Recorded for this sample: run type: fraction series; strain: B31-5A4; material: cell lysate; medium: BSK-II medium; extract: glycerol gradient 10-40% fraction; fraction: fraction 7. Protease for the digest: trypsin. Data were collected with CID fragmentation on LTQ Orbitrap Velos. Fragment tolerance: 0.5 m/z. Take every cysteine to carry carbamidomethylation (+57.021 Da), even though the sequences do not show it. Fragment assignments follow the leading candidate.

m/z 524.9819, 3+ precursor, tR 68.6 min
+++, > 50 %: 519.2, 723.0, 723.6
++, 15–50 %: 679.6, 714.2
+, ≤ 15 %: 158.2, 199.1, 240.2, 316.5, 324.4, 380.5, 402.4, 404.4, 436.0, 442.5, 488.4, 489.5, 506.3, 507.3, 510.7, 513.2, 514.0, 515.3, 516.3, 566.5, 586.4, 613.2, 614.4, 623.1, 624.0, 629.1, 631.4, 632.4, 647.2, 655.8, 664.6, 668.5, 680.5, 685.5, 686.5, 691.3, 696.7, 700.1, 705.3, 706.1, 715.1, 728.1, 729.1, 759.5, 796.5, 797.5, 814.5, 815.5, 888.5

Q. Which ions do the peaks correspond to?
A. y6+ 631.4 | y7+ 759.5 | y7++ 380.5 | y11++ 566.5 | y12++ 623.1 | y13++ 679.6 | y14++ 723.0 | b7+ 685.5 | b8+ 814.5 | b13++ 664.6 | y10-H2O++ 514.0 | b14++ or y14-H2O++ 714.2 | precursor-H2O+++ 519.2 | y6+ isotope 632.4 | b7+ isotope 686.5 | b8+ isotope 815.5

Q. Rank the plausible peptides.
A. KSLLSGVEKLSNAVK
Est. probability: 99%

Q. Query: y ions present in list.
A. y6, y7, y11, y12, y13 and y14.